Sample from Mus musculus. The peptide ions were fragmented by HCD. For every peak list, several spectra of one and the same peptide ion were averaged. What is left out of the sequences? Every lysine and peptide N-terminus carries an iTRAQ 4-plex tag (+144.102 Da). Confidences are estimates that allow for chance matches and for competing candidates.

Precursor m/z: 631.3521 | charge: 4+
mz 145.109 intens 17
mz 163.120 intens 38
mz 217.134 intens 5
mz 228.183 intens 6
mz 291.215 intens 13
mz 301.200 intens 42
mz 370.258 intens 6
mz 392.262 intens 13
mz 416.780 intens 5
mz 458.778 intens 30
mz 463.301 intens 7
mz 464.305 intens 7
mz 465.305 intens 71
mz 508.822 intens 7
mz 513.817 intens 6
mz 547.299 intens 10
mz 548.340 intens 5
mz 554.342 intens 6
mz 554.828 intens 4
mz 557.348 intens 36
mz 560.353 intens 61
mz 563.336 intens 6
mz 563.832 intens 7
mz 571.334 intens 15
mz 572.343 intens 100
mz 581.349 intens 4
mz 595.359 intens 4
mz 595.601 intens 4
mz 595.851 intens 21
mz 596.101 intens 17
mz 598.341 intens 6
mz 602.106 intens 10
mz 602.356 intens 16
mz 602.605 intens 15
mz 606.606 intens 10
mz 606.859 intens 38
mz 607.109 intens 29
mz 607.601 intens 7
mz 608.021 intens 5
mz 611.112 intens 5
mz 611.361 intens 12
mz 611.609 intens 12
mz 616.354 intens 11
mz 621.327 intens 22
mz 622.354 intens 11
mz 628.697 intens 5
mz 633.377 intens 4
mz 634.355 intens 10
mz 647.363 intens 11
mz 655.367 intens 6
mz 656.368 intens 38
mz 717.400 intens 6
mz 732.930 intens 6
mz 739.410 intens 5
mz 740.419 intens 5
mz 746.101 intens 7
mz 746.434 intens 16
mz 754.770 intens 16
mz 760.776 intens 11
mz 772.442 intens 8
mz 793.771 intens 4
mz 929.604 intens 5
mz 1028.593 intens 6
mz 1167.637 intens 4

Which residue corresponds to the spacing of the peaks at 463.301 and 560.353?
That is a gap of 97.052, so it matches proline (P) (residue mass 97.053).

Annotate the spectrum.
whole tag (145.109) | y1+ (291.215) | y2+ (392.262) | y5++ (416.780) | b6++ (458.778) | y3+ (463.301) | y6++ (465.305) | y7++ (508.822) | b4+ (547.299) | y8-H2O++ (548.340) | PSPK internal (554.342) | y8++ (557.348) | y4+ (560.353) | b8++ (571.334) | precursor-H3PO4++++ (606.859) | precursor-H3PO4++++ 13C (607.109) | b10-H3PO4++ (656.368) | y6+ (929.604)

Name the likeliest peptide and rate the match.
#1 PFSAPKPQTS(ph)PSPKPATK (confidence 90%)
#2 PFSAPKPQT(ph)SPSPKPATK (confidence 5%)

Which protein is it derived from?
Adenylyl cyclase-associated protein 1 (Cap1, P40124), residues 298 to 315.

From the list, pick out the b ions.
b4, b6 and b8.

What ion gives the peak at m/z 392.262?
At m/z 392.262 the ion is y2+, which denotes the last 2 residues (TK), charge 1+.